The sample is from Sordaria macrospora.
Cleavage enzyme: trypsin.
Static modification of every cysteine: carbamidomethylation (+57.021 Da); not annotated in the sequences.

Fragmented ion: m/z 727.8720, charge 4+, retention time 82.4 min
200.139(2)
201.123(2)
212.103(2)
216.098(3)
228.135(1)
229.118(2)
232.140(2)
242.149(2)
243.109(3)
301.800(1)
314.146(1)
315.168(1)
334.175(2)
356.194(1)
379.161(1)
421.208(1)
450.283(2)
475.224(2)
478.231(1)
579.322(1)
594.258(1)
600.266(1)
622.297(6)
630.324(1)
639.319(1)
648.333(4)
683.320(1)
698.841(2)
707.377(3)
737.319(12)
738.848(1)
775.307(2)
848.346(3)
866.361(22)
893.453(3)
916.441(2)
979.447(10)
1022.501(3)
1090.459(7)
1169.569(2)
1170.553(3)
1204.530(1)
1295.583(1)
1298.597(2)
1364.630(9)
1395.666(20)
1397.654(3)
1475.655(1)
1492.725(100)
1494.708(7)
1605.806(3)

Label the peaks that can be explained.
- y3, 450.283
- y4, 579.322
- y5, 707.377
- y6, 893.453
- y7, 1022.501
- y8, 1169.569
- y9, 1298.597
- y10, 1395.666
- y11, 1492.725
- y12, 1605.806
- b3, 334.175
- b4, 421.208
- b6, 648.333
- b6-H2O, 630.324
- internal QV-CO, 200.139
- internal SQ, 216.098
- internal QV, 228.135
- internal LQ, 242.149
- internal QN, 243.109
- internal AQN, 314.146
- internal SQV, 315.168
- internal QNI, 356.194
- internal YSQ, 379.161
- internal YSQV, 478.231
- internal PPEFE, 600.266

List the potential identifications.
GLYSQVLQTAQNIPPEFEWQEFRK 0.99
Looks chimeric with: VESTGDGELSDLIEDFNEGR/3 at m/z 728.00, with b2 229.118, y2 232.140, y4 475.224, y6 737.319, b8 775.307, y7 866.361, y8 979.447